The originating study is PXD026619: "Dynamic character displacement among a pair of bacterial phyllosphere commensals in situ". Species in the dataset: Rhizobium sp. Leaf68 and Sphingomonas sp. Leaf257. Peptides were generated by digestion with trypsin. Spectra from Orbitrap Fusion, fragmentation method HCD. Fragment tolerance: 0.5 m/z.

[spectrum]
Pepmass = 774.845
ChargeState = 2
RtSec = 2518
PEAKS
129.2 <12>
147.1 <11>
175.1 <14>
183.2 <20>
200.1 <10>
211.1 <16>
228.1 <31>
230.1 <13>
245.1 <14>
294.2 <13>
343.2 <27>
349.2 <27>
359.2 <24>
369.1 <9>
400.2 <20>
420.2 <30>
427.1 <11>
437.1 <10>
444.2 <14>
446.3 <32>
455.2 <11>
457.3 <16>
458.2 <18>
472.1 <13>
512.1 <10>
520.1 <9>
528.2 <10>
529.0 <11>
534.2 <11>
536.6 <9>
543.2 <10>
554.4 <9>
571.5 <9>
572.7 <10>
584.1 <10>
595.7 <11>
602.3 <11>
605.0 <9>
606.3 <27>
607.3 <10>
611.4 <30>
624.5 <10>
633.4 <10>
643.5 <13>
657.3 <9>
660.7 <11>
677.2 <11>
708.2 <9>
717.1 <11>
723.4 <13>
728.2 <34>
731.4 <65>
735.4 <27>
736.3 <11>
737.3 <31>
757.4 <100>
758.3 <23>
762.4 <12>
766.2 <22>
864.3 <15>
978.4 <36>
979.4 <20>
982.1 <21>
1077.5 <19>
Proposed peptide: INDEVNEEWASDK [0.99]
PTMs: none
Molecular formula: C65H97N17O27
Calculated monoisotopic mass: 1547.6740 Da
Share of listed intensity explained: 33%
Cleavages seen: 10 of 12
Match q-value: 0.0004
Order taken from the database: I1-N2, S11-D12
Matched peaks: 978.4 is y8, 228.1 is b2, 420.2 is y4, 735.4 is y6, 606.3 is y5, 349.2 is y3, 343.2 is b3, 979.4 is y8 iso1, 1077.5 is y9, 211.1 is b2-17, 864.3 is y7, 444.2 is a4, 472.1 is b4, 129.2 is y1-18, 736.3 is y6 iso1, 147.1 is y1, 455.2 is b4-17, 607.3 is y5 iso1, 543.2 is a5, 200.1 is a2